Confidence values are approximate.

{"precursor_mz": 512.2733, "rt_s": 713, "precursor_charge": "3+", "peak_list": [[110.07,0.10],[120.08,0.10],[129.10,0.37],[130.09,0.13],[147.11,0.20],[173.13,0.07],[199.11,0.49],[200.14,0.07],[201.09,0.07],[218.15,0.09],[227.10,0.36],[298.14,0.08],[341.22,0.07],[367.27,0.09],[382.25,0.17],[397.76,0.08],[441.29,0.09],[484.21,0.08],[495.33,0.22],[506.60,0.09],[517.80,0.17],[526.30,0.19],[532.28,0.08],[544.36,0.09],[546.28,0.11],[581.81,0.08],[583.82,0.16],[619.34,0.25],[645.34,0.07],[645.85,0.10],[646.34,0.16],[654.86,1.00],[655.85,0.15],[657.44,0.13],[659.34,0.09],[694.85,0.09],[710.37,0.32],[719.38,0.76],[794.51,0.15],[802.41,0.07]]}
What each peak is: 147.11 y1, 218.15 y2, 544.36 y5, 657.44 y6, 794.51 y7, 397.76 y7(2+), 526.30 y9(2+), 583.82 y10(2+), 619.34 y11(2+), 654.86 y12(2+), 719.38 y13(2+), 227.10 b2, 298.14 b3, 484.21 b5, 659.34 b12(2+), 694.85 b13(2+), 129.10 y1-18, 130.09 y1-17, 200.14 y2-18, 517.80 y9-17(2+), 646.34 y12-17(2+), 710.37 y13-18(2+), 199.11 a2, 506.60 prec-17(3+), 201.09 internal EA, 110.07 imm. H
Possible peptides:
* PEAADQEHLRGLAK - 99%
PTMs: none
Elemental formula: C65H107N21O22
Calculated mass: 1533.7900 Da
Precursor error: +5.3 ppm
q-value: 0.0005
Source protein: Anti-sigma-28 factor, FlgM (DEACI_2047, A0A8S0X1K0)
Protein positions: 54-67
Taxon: Acididesulfobacillus acetoxydans
Observed mass: 1533.798 Da
Cleavage: one end was not made by the enzyme

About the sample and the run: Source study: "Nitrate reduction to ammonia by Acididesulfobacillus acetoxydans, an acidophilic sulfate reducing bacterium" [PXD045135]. Organism: Acididesulfobacillus acetoxydans. The sample: strain: DSM 29876; material: cells; medium: anoxic basal medium with glycerol and yeast extract; time: mid-exponential phase; treatment: sulfate as electron acceptor (20 mM sulfate). Proteolytic enzyme: trypsin. Instrument: Orbitrap Exploris 480; fragmentation: HCD.